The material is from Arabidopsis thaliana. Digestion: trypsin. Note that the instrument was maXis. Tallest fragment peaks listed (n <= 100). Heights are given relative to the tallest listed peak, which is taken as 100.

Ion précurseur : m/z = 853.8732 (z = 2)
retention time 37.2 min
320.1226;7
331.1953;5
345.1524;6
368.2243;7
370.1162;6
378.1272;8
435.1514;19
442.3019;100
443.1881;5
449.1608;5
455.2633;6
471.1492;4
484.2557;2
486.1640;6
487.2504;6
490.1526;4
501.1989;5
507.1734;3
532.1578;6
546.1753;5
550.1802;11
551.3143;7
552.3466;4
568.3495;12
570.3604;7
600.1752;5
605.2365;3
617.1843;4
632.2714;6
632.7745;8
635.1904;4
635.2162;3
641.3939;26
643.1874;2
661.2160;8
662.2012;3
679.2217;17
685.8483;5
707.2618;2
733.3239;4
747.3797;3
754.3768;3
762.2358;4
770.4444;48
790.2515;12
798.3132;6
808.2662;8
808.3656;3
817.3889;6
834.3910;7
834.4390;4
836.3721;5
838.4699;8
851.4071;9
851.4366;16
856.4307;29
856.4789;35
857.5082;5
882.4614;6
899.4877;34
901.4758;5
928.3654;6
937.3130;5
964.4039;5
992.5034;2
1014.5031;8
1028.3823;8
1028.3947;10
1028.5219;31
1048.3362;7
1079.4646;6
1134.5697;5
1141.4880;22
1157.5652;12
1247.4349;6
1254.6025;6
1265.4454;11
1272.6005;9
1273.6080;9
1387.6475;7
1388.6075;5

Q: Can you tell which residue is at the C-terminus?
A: K, lysine.

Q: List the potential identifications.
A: GDFDDEEEEAQPVVK
Certainty: 99%
Alternative assignments: nothing close

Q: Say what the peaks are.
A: 442.3019 is y(4)+, 770.4444 is y(7)+, 899.4877 is y(8)+, 1028.5219 is y(9)+, 641.3939 is y(6)+, 435.1514 is b(4)+, 679.2217 is b(6)+, 1157.5652 is y(10)+, 790.2515 is b(7)-H2O+, 1265.4454 is b(11)+, 550.1802 is b(5)+, 1273.6080 is y(11)+ M+1, 1272.6005 is y(11)+, 661.2160 is b(6)-H2O+, 808.2662 is b(7)+, 378.1272 is DFD internal, 320.1226 is b(3)+, 1048.3362 is b(9)-H2O+, 570.3604 is y(5)+, 1387.6475 is y(12)+, 1247.4349 is b(11)-H2O+, 532.1578 is b(5)-H2O+, 1254.6025 is y(11)-H2O+, 882.4614 is y(8)-NH3+, 937.3130 is b(8)+, 507.1734 is FDDE internal